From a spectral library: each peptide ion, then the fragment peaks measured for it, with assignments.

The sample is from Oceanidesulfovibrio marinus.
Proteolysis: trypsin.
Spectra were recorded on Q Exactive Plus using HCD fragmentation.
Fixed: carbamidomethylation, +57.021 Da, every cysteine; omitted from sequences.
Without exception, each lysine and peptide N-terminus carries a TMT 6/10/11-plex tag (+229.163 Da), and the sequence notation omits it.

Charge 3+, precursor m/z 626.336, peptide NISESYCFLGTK
120.081: 619 immonium F
133.043: 236 immonium C(cam)
136.075: 433 immonium Y
156.590: 33
181.097: 31
221.241: 71
230.170: 407 tag ion
233.092: 46
233.164: 49
258.670: 37 y3-H2O^2
280.111: 67 internal-CF-CO
308.105: 38 internal-CF
315.212: 36 y4-H2O^2
315.259: 134
320.123: 77
334.722: 42
343.253: 296
344.213: 48 b1
371.700: 79
376.275: 375 y1
380.705: 31
383.754: 47
453.231: 49
457.296: 50 b2
474.294: 127
477.323: 211 y2
496.746: 62
516.334: 187 a3
530.349: 432
534.344: 999 y3
544.327: 49 b3
554.350: 38
575.341: 127
586.323: 44
617.373: 43
629.417: 67 y4-H2O
647.429: 190 y4
667.434: 96
673.372: 157 b4
677.417: 123
690.434: 37
704.400: 35
717.362: 48
722.410: 163
742.392: 133 b5-H2O
760.403: 200 b5
766.502: 68
776.486: 39 y5-H2O
778.464: 87
794.496: 64 y5
805.459: 38
837.538: 32
838.547: 42
895.471: 35 a6
905.458: 50 b6-H2O
909.506: 183
923.466: 138 b6
992.489: 184
1022.591: 45
1083.497: 124 b7
1093.625: 78
1094.628: 120
1096.631: 112
1230.568: 51 b8
Match confidence: firm

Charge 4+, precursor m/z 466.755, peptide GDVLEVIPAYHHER
102.055: 170 immonium E
110.071: 141 immonium H
120.081: 24
136.076: 51 immonium Y
141.102: 152 internal-PA-CO
169.097: 198 internal-PA
175.119: 160 y1
183.113: 44
183.149: 28 internal-IP-CO
184.049: 36
185.165: 166 internal-VL-CO
201.123: 160 internal-EV-CO
211.107: 49 internal-EV-H2O
211.144: 24 internal-IP
213.160: 41 internal-VL
215.139: 24 internal-LE-CO
221.662: 30
221.675: 35
229.100: 152
229.118: 190 internal-EV
230.170: 47 tag ion
243.134: 48 internal-LE
248.180: 129
257.095: 36
289.643: 76 y4^2
303.815: 74 y7^3
304.161: 46 y2
304.860: 27
310.863: 85
312.137: 41
330.147: 50
332.159: 41 internal-PAY
340.132: 73
346.738: 37
358.143: 70
363.024: 41
371.174: 94 y5^2
376.275: 48
397.262: 147
402.218: 579 b2
406.693: 130 y6^2
433.084: 25
441.220: 216 y3
446.214: 33 y7-H2O^2
446.710: 27 y7-NH3^2
455.219: 999 y7^2
456.785: 42
461.599: 40
469.219: 33 internal-PAYH
473.292: 106 a3
501.286: 826 b3
511.761: 108 y8^2
513.328: 33
522.334: 210
572.857: 58
578.279: 171 y4
586.376: 32 a4
614.370: 277 b4
735.319: 32 internal-PAYHHE
741.341: 146 y5
743.413: 326 b5
812.379: 130 y6
842.481: 108 b6
909.432: 352 y7
Match confidence: firm